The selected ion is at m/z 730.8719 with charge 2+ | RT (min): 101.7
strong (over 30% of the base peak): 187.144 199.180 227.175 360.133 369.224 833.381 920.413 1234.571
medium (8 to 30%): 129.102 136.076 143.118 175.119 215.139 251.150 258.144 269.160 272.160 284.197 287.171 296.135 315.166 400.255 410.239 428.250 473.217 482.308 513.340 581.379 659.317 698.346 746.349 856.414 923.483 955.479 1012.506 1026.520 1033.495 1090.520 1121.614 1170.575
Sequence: ILGSGISSSSVLHGM(+15.99) (0.99)
Bonds covered: 10 of 14
From protein: T-complex protein 1 subunit theta (CCT8, P50990)
Location: 207-221
Precursor neutral mass: 1459.729 Da
Stretches of unproven order: S10-V11, H13-M15
Peaks accounted for:
m/z 199.180: a2
m/z 227.175: b2
m/z 251.150: int. LH
m/z 258.144: int. LGS
m/z 284.197: b3
m/z 296.135: y3-CH4SO
m/z 315.166: int. LGSG
m/z 360.133: y3
m/z 400.255: a5
m/z 410.239: b5-H2O
m/z 428.250: b5
m/z 473.217: y4
m/z 659.317: y6
m/z 746.349: y7
m/z 833.381: y8
m/z 856.414: y9-CH4SO
m/z 920.413: y9
m/z 1026.520: y11-CH4SO
m/z 1033.495: y10
m/z 1090.520: y11
m/z 1170.575: y13-CH4SO
m/z 1234.571: y13

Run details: In terms of species, the sample is from Homo sapiens. Conditions of this sample: run type: fraction series; strain: HEK293; material: cells; dose: 250 µg peptide; fraction: 06. Fragmentation: HCD.